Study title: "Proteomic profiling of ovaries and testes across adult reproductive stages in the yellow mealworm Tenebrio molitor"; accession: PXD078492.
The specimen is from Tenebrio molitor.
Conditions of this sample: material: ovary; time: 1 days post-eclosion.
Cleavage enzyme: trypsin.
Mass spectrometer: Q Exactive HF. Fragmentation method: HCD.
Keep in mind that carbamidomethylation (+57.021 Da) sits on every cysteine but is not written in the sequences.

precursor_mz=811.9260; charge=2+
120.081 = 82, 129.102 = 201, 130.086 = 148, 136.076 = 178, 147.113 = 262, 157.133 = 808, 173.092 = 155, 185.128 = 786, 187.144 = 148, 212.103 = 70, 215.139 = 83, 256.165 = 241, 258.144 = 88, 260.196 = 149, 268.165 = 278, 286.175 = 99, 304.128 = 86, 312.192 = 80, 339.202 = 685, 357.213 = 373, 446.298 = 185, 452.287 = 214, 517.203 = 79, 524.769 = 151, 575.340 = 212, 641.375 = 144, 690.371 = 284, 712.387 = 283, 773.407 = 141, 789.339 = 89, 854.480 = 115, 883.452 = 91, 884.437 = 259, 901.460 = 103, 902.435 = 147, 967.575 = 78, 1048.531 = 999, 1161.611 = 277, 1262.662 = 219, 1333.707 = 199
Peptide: no confident match
Precursor neutral mass: 1621.837 Da